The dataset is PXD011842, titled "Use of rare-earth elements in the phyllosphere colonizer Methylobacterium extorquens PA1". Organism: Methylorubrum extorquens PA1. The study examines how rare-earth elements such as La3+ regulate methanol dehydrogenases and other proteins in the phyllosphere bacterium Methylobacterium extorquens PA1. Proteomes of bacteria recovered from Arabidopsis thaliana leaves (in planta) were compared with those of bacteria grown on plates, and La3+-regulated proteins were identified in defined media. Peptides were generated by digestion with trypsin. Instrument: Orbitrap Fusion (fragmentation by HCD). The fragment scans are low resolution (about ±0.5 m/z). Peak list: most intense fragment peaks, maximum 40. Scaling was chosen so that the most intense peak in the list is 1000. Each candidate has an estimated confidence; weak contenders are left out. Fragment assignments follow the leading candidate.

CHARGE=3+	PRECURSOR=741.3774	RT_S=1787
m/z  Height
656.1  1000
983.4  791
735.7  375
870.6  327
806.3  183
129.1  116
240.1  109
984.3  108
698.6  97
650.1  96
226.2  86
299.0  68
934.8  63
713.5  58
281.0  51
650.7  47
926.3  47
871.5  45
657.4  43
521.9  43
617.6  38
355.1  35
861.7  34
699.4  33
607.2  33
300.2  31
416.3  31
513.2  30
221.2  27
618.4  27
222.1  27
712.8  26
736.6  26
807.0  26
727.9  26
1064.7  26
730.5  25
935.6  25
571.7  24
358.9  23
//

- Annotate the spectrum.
  * 416.3 = y7²⁺
* 521.9 = y10²⁺ +GPG
* 712.8 = y14²⁺
* 806.3 = y16²⁺ +GE
* 870.6 = y17²⁺ +E
* 934.8 = y18²⁺ +Q
* 983.4 = y19²⁺ +P
* 698.6 = y20³⁺ +K
* 355.1 = b3 +EKP
* 240.1 = b2-H2O
* 650.1 = y19-H2O³⁺ or y19-NH3³⁺
* 656.1 = y19³⁺ or y13²⁺
* 735.7 = prec-H2O³⁺

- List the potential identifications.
  EKPQEGEIVAVGPGARDEQGR (confidence 0.99)

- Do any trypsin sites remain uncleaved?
  No cut occurred after R16, so the count is 1.

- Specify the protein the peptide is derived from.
  Co-chaperonin GroES (groS, A0A2N9AI53), residues 54 to 74; the same sequence is also encoded elsewhere (other genes: 1).

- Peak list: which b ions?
  b3.